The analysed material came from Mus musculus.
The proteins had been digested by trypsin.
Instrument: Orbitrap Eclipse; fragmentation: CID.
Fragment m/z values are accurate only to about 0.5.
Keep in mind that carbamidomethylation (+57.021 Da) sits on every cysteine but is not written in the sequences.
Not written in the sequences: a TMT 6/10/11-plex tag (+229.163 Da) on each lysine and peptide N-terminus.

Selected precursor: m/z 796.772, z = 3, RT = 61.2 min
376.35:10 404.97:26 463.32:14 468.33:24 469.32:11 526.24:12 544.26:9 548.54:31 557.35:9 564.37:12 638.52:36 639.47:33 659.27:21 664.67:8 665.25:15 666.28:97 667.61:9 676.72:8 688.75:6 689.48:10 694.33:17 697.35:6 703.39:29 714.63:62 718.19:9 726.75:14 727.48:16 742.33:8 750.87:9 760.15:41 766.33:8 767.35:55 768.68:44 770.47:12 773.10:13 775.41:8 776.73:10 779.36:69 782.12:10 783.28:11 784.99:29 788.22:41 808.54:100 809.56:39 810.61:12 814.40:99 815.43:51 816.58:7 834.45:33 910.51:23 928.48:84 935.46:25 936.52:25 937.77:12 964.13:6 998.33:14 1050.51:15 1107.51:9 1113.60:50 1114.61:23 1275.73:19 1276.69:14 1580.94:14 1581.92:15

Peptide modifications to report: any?
None.

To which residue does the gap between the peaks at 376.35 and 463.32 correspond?
The interval measures 86.97 and matches serine (S), residue mass 87.03.

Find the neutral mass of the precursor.
Evaluating 3 × (m/z − 1.00728) gives 2387.294 Da.

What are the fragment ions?
376.35 = y1; 463.32 = y2; 564.37 = y3; 808.54 = y5; 404.97 = y5 2+; 936.52 = y6; 1275.73 = y9; 638.52 = y9 2+; 688.75 = y10 2+; 788.22 = y12 2+; 814.40 = b6; 1113.60 = b9; 726.75 = b12 2+; 1580.94 = b13; 694.33 = y4-NH3; 697.35 = b5-H2O; 548.54 = b9-H2O 2+; 782.12 = b13-H2O 2+; 557.35 = b3 or b9 2+; 809.56 = y5 M+1; 815.43 = b6 M+1; 1114.61 = b9 M+1; 1276.69 = y9 M+1; 1581.92 = b13 M+1

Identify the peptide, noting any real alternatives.
TPEASVPTTPELQPFTSK 99%

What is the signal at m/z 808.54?
m/z 808.54 is assigned as y5, that is, the last 5 residues (PFTSK), charge 1+.

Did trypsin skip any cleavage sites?
Zero.